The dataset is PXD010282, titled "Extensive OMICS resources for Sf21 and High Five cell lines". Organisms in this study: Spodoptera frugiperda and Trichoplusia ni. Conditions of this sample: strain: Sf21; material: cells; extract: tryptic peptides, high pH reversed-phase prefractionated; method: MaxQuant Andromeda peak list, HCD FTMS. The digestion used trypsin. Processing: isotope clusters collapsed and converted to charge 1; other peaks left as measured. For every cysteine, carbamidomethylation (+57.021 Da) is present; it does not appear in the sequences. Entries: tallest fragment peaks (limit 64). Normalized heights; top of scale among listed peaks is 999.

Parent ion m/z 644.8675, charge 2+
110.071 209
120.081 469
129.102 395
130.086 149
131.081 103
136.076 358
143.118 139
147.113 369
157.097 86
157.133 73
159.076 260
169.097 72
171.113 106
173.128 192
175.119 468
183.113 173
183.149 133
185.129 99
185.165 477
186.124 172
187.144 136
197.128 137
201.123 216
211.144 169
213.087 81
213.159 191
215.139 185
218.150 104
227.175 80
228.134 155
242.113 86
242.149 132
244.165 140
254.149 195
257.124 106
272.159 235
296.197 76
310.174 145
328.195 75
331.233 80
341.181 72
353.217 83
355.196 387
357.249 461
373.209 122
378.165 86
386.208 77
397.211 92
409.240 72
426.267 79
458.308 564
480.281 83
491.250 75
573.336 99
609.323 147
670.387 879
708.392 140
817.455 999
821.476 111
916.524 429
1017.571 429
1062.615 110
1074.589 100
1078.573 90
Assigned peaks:
- y(7), 817.455
- y(6), 670.387
- y(4), 458.308
- imm F, 120.081
- y(1), 175.119
- y(8), 916.524
- y(9), 1017.571
- b(4)-18, 355.196
- b(2), 159.076
- b(3), 272.159
- int. TV, 201.123
- b(3)-18, 254.149
- int. TV-28, 173.128
- int. LT, 215.139
- int. TV-18, 183.113
- a(3), 244.165
- int. GL-28, 143.118
- int. LT-18, 197.128
- int. LT-28, 187.144
- b(4), 373.209
- int. GL, 171.113
- a(2), 131.081
- y(5), 573.336
- int. LA, 185.129
- int. PDLA, 397.211
- int. PD, 213.087
- y(3)-17, 328.195
- int. LA-28, 157.133
Possible peptides: {"TGLTVFPDLAVR": "99%"}
PTMs: none
Chemical formula: C59H97N15O17
Calculated monoisotopic mass: 1287.7187 Da
Precursor error: +1.4 ppm
Backbone bonds with an ion: 8 of 11
Protein's organism: Spodoptera frugiperda
Measured neutral mass: 1287.720 Da
Residues whose order the peaks leave open: T1-G2, L9-V11